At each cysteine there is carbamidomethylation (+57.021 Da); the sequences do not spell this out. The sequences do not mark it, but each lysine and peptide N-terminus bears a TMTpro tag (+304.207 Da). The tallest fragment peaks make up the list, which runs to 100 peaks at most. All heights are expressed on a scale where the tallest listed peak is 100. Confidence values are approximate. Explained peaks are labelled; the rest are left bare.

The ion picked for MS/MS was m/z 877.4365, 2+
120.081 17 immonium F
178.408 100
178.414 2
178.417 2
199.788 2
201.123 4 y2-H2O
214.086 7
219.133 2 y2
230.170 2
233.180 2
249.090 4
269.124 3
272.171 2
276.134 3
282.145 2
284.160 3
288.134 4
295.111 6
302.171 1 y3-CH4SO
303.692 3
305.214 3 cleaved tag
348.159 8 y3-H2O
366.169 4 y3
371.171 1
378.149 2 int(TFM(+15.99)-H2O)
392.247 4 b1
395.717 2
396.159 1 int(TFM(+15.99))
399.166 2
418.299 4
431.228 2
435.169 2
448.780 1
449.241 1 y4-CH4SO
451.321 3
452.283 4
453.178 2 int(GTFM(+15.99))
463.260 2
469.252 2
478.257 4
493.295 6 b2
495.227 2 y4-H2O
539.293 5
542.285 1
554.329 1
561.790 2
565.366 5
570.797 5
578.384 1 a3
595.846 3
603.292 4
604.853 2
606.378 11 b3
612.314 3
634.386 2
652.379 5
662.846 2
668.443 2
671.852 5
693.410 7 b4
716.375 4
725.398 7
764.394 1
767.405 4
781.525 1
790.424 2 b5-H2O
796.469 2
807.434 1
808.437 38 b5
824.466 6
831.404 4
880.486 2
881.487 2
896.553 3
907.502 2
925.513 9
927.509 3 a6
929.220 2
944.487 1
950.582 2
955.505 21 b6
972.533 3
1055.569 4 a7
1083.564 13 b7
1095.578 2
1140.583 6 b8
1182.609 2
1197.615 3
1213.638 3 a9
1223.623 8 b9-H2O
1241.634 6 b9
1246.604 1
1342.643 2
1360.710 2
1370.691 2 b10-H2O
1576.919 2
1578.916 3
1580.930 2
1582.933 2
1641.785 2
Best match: STLSDFQGTFM(+15.99)TV
Posterior probability: 0.99
Next best: none close
Mods: oxidation on M11; Elemental formula: C71[13C]7H121N15[15N]2O26S; Precursor mass error: +1.1 ppm; Explained intensity: 38%; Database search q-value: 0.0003; Organism: Homo sapiens

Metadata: Taxonomy: Homo sapiens. Sample conditions: strain: HCT116; material: cell lysate; extract: soluble fraction after 48-58 °C heat gradient; multiplexed treatments: water control, O-acetyl-ADP-ribose, ADP-ribose, nicotinamide, NAD, AMP (1 mM each). Peptides were produced with trypsin as the protease. MS instrument: Orbitrap Fusion Lumos | fragmentation: HCD.